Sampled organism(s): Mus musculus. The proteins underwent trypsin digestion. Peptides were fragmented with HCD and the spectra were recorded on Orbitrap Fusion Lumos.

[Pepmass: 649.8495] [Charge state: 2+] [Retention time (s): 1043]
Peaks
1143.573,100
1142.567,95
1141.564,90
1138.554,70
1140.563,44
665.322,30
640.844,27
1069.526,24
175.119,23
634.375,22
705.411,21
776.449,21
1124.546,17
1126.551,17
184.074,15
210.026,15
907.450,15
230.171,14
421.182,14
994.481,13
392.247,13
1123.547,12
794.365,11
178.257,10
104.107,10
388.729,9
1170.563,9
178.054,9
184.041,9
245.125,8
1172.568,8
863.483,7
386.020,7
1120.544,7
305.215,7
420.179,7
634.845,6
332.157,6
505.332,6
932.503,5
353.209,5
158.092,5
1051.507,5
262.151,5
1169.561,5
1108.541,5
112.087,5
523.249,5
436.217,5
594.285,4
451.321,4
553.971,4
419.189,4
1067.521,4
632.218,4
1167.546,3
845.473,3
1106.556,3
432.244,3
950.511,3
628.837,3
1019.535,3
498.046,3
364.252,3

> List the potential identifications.
(+304.21)-SLEAASSSSR
Confidence: 99%
Alternatives: nothing close

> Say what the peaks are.
665.322 -> y7, 640.844 -> precursor-H2O 2+, 175.119 -> y1, 634.375 -> b3, 705.411 -> b4, 776.449 -> b5, 907.450 -> y9, 392.247 -> b1, 794.365 -> y8, 245.125 -> y2-NH3, 863.483 -> b6, 305.215 -> intact tag, 332.157 -> y3-NH3, 505.332 -> b2, 932.503 -> b7-H2O, 158.092 -> y1-NH3, 262.151 -> y2, 112.087 -> immonium R-NH3, 523.249 -> y5, 436.217 -> y4, 594.285 -> y6, 419.189 -> y4-NH3, 845.473 -> b6-H2O, 950.511 -> b7, 1019.535 -> b8-H2O, 364.252 -> a1

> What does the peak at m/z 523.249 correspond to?
mz=523.249; ion=y5; description=the last 5 residues (SSSSR), charge 1+

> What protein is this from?
Large ribosomal subunit protein mL46 (Mrpl46, Q9EQI8), residues 31 to 40.

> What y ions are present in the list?
y1, y2, y4, y5, y6, y7, y8 and y9.